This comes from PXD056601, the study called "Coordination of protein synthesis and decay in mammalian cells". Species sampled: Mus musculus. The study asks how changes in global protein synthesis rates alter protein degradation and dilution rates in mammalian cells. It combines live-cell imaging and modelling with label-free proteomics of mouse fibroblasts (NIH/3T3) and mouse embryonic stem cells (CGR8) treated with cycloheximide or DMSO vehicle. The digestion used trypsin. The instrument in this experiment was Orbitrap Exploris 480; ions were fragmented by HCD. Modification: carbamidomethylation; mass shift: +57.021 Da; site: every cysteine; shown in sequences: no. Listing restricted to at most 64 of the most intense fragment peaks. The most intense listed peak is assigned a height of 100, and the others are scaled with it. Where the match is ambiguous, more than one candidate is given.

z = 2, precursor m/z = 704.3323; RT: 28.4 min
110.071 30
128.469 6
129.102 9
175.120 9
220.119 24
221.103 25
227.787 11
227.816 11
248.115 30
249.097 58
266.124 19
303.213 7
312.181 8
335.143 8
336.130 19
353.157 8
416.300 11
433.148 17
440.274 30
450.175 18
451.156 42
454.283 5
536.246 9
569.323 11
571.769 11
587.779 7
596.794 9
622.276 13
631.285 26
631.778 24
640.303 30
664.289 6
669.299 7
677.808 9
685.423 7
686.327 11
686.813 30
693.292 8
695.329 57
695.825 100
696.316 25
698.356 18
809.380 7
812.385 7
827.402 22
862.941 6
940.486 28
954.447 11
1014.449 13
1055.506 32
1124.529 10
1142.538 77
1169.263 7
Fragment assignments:
110.071	immonium H
129.102	y1-H2O
248.115	b2-H2O
249.097	b2-NH3
266.124	b2
303.213	y2
335.143	b3-H2O
336.130	b3-NH3
353.157	b3
440.274	y3
450.175	b4-H2O
451.156	b4-NH3
569.323	y4
571.769	y9++
622.276	b10-H2O++
631.285	b10++
640.303	y10++
693.292	b6-NH3
695.329	p-H2O++
695.825	p-NH3++
698.356	y5
809.380	y6-H2O
827.402	y6
940.486	y7
1055.506	y8
1124.529	y9-H2O
1142.538	y9
Candidate peptides:
* QHSDLEEEHRK, secure
PTMs: none | Chemical formula: C57H90N20O22 | Precursor error: -2.7 ppm | Intensity explained: 70% | Bond coverage: 10 of 10 | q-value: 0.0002 | Organism: Mus musculus | Order not fixed by the main ion series: none